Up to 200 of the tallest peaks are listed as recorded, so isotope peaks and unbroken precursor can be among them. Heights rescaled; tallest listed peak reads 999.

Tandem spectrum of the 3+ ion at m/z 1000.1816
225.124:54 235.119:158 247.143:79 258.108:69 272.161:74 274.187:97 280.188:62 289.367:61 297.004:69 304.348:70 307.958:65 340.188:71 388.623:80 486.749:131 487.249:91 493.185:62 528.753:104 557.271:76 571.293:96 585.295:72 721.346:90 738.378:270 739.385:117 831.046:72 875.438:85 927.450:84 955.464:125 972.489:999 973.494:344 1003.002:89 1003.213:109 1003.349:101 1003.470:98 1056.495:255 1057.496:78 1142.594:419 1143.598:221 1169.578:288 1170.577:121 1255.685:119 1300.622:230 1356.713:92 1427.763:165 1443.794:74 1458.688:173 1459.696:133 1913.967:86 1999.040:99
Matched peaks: 274.19: y2+ +VR, 738.38: y6+, 875.44: y7+ +H, 972.49: y8+ +P, 486.75: y8++, 1142.59: y10+ +GI, 1255.69: y11+ +L, 1427.76: y13+ +AT, 557.27: b5+, 927.45: b8+ +LEQ, 1056.50: b9+ +E, 528.75: b9++, 1169.58: b10+ +I, 585.30: b10++, 1300.62: b11+ +M, 1458.69: b13+ +TG, 1913.97: b18+, 721.35: y6-NH3+, 955.46: y8-NH3+, 235.12: int. PH, 258.11: int. EQ, 272.16: int. TGL, 487.25: y8++ iso1, 739.39: y6+ iso1, 973.49: y8+ iso1, 1057.50: b9+ iso1, 1143.60: y10+ iso1, 1170.58: b10+ iso1, 1459.70: b13+ iso1
Ranked matches: {"EAAERLEQEIMTGLATLGIPHSTFEVR": "very high"}
Formula: C130H212N36O43S | Calculated monoisotopic mass: 2997.5230 Da | Precursor mass error: -0.0 ppm | Share of listed intensity explained: 78% | Bonds covered: 14 of 26 | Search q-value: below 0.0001

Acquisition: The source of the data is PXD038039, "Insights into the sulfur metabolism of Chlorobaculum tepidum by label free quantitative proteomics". Species: Chlorobaculum tepidum TLS. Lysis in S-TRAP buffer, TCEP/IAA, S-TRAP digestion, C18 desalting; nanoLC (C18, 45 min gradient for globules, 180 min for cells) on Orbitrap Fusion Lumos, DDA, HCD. The sample: material: whole cell lysate; time: 40 hours post incubation. The digest was prepared with trypsin. The fragmentation method was HCD.